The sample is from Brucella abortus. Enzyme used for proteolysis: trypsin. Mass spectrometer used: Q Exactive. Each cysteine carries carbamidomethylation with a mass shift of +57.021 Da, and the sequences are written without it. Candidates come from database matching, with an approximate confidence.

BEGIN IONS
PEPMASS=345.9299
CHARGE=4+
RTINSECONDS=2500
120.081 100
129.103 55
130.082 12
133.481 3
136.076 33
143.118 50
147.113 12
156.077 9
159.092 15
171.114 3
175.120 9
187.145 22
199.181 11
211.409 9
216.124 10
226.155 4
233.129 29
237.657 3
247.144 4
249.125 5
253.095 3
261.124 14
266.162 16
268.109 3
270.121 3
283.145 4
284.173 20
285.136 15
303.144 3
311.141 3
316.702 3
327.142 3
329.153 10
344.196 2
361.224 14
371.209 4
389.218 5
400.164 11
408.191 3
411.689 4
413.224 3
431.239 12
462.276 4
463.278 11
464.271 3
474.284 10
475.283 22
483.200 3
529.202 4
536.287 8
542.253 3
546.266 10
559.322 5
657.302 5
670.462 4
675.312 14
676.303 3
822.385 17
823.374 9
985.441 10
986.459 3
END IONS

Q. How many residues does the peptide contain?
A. 11 residues.

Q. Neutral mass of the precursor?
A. M = (m/z − 1.00728) × 4 = 1379.690 Da.

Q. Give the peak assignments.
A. y1 +K at 147.113, y2 +H at 284.173, y3 +F at 431.239, y3++ at 216.124, y4 +D at 546.266, y5 +E at 675.312, y6 +F at 822.385, y6++ at 411.689, y7 +Y at 985.441, y7+++ at 329.153, b2 +GL at 171.114, b5 +KPY at 559.322, y1-H2O at 129.103, y2-H2O at 266.162, y5-H2O at 657.302, a2 at 143.118, int. KP at 226.155, int. PY-CO at 233.129, int. PY at 261.124, int. YF-CO at 283.145, int. FH at 285.136, int. YF at 311.141, int. KPY at 389.218, int. DFH at 400.164, int. PYF at 408.191, int. EDFH at 529.202, int. KPYF at 536.287, immonium F at 120.081, immonium Y at 136.076

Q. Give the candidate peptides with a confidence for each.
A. GLKPYFEDFHK (0.99)

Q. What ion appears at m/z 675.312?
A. m/z 675.312 is due to y5, that is, the last 5 residues (EDFHK), charge 1+.

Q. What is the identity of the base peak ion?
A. The ion observed at m/z 120.081 is immonium F. It represents the immonium ion of phenylalanine.

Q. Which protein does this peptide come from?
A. ClpA, ATP-dependent Clp protease, ATP-binding subunit ClpA (clpA, Q57CX0), residues 372 to 382.